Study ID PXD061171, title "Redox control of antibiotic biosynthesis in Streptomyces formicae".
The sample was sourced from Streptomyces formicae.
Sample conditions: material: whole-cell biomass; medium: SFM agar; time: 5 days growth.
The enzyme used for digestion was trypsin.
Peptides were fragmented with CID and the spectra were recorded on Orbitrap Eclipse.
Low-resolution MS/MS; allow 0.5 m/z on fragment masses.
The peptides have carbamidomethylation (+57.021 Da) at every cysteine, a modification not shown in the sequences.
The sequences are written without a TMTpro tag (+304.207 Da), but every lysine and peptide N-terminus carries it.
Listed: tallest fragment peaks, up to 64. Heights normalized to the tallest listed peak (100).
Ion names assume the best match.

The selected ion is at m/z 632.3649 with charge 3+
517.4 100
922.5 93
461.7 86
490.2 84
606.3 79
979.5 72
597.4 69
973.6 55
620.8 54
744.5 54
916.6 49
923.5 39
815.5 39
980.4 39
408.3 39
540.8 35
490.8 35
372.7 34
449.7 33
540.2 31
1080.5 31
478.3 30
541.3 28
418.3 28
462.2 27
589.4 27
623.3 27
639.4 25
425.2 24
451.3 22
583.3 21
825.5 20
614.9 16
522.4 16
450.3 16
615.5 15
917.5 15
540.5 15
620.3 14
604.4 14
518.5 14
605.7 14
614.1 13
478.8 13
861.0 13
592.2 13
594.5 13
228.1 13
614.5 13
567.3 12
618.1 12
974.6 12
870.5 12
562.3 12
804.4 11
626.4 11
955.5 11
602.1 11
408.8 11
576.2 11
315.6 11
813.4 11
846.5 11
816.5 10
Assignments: y3-17 or b5(2+) (408.3), b1 (418.3), y3 (425.2), y7(2+) (461.7), b7-18(2+) (478.3), y8(2+) (490.2), b2 (517.4), b2 13C (518.5), y4 (540.2), y9(2+) (540.8), y10(2+) (576.2), parent-18(3+) (626.4), y5 (639.4), b4 (744.5), b12(2+) (804.4), b5 (815.5), b5 13C (816.5), y6 (825.5), b13(2+) (861.0), b6 (916.6), b6 13C (917.5), y7 (922.5), y7 13C (923.5), b7 (973.6), b7 13C (974.6), y8 (979.5), y8 13C (980.4), y9 (1080.5)
Leading candidate: LVLNATGPWVDHLR - near certain, 99%
Chemical formula: C81[13C]7H140N22[15N]2O22
Intensity explained: 58%
Backbone bonds with an ion: 12 of 13
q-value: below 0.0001
Precursor neutral mass: 1894.073 Da
Stretches of unproven order: L3-N4